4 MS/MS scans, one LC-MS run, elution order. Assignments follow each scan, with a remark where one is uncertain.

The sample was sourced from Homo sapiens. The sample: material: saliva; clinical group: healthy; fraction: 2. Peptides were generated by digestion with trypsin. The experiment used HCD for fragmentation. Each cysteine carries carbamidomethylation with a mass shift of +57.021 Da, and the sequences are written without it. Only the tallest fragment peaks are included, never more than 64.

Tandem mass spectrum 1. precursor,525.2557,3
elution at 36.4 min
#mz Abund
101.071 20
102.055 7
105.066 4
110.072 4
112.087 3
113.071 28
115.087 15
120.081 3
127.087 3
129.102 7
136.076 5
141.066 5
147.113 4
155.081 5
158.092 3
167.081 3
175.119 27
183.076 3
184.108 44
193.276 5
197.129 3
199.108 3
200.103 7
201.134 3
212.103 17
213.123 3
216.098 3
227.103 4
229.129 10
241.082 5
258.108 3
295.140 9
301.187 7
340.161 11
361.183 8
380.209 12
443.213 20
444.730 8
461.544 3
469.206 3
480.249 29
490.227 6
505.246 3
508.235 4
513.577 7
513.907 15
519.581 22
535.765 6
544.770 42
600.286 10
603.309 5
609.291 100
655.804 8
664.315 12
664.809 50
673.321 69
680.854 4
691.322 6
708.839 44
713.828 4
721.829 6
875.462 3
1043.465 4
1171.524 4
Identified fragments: 175.119 y1, 361.183 y3, 490.227 y4, 603.309 y5, 380.209 y6++, 444.730 y7++, 480.249 y8++, 544.770 y9++, 609.291 y10++, 673.321 y11++, 708.839 y12++, 229.129 b2, 158.092 y1-NH3, 535.765 y9-H2O++, 600.286 y10-H2O++, 664.315 y11-H2O++, 664.809 y11-NH3++, 212.103 b2-NH3, 340.161 b3-NH3, 469.206 b4-NH3, 691.322 b12-H2O++, 201.134 a2, 519.581 p-NH3+++, 200.103 internal-AQ, 258.108 internal-QE, 101.071 Imm-Q, 102.055 Imm-E, 112.087 Imm-R-NH3
Assignment: R[Deamidated]AQEEAERLEADR
Probability: 99%
Error: -2.5 ppm; Backbone bonds with an ion: 11 of 12

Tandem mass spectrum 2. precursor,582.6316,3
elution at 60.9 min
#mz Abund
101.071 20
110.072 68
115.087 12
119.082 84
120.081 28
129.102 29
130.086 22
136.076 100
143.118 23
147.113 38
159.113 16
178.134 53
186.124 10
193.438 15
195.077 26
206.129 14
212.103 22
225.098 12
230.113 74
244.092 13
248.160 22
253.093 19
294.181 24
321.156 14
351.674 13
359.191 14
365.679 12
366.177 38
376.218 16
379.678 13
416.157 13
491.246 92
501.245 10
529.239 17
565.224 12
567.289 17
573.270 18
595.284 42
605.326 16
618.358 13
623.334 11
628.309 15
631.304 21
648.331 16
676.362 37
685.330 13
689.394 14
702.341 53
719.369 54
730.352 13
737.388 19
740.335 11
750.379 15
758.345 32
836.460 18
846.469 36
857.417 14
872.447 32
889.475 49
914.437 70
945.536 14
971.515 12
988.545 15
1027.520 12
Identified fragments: 147.113 y1, 248.160 y2, 376.218 y3, 491.246 y4, 648.331 y5, 719.369 y6, 889.475 y8, 988.545 y9, 230.113 b2, 595.284 b5, 758.345 b6, 379.678 b6++, 857.417 b7, 914.437 b8, 1027.520 b9, 129.102 y1-H2O, 130.086 y1-NH3, 359.191 y3-NH3, 631.304 y5-NH3, 351.674 y6-NH3++, 872.447 y8-NH3, 971.515 y9-NH3, 750.379 y13-NH3++, 212.103 b2-H2O, 740.335 b6-H2O, 567.289 a5, 730.352 a6, 225.098 internal-DH-CO, 244.092 internal-DQ, 253.093 internal-DH, 366.177 internal-IDH, 416.157 internal-DHY, 529.239 internal-IDHY, 101.071 Imm-Q, 110.072 Imm-H, 136.076 Imm-Y
Assignment: TQIDHYVGIAR[Deamidated]DQTK
Probability: 95%
Error: -0.8 ppm; Backbone bonds with an ion: 11 of 14

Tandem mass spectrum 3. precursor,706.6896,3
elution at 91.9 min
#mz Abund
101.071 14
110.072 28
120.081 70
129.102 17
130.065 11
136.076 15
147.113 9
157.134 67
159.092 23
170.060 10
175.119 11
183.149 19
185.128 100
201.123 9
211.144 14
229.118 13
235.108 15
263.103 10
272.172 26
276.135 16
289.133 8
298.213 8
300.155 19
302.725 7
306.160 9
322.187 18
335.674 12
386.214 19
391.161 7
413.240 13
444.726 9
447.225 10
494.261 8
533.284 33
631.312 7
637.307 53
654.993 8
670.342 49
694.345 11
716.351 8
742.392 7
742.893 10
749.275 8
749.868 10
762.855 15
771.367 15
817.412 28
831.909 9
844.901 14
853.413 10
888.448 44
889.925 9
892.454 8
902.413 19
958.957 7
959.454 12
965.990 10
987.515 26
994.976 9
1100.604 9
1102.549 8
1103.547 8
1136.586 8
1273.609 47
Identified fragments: 175.119 y1, 272.172 y2, 386.214 y3, 533.284 y4, 670.342 y5, 335.674 y5++, 817.412 y6, 888.448 y7, 444.726 y7++, 987.515 y8, 494.261 y8++, 1102.549 y9, 1273.609 y11, 637.307 y11++, 853.413 y14++, 185.128 b2, 298.213 b3, 413.240 b4, 771.367 y13-NH3++, 844.901 y14-NH3++, 902.413 y15-NH3++, 958.957 y16-NH3++, 716.351 b13-NH3++, 157.134 a2, 201.123 internal-LD-CO, 229.118 internal-LD, 235.108 internal-DF-CO, 263.103 internal-DF, 300.155 internal-ALD, 447.225 internal-ALDF, 110.072 Imm-H, 120.081 Imm-F, 959.454 y16-NH3++ isotope, 1103.547 y9 isotope
Assignment: IALDFQ[Deamidated]RGNDVAFHFNPR
Probability: 45%
Other possibilities: IALDFQR[Deamidated]GNDVAFHFNPR - 45%; IALDFQRGN[Deamidated]DVAFHFNPR - 10%

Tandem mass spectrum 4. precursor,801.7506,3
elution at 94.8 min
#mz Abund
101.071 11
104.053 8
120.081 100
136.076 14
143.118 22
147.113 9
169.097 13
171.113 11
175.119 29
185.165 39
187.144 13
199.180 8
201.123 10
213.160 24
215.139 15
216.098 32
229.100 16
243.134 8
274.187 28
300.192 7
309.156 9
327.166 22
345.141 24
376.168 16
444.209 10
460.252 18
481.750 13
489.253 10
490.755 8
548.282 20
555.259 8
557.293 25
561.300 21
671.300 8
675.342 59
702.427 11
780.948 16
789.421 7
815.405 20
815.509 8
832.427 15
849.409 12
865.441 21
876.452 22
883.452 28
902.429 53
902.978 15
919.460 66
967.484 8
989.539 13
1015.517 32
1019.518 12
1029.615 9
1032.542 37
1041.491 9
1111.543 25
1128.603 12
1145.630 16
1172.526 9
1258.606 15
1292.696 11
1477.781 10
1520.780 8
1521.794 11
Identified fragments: 175.119 y1, 274.187 y2, 460.252 y4, 561.300 y5, 675.342 y6, 832.427 y7, 919.460 y8, 1032.542 y9, 1145.630 y10, 1292.696 y11, 1520.780 y13, 213.160 b2, 300.192 b3, 557.293 b5, 883.452 b9, 1111.543 b11, 1258.606 b12, 815.405 y7-NH3, 902.429 y8-NH3, 1015.517 y9-NH3, 1128.603 y10-NH3, 865.441 b9-H2O, 185.165 a2, 169.097 internal-PA, 201.123 internal-LS, 216.098 internal-SQ, 229.100 internal-PM, 327.166 internal-PAGT, 345.141 internal-SQE, 376.168 internal-PMF, 444.209 internal-VSQE, 489.253 internal-PMFL, 555.259 internal-PAGTPM, 101.071 Imm-Q, 104.053 Imm-M, 120.081 Imm-F, 1521.794 y13 isotope
Assignment: IVSQEPAGTPMFLLSR[Deamidated]NTGEVR
Probability: 99%
Error: +1.5 ppm; Backbone bonds with an ion: 14 of 21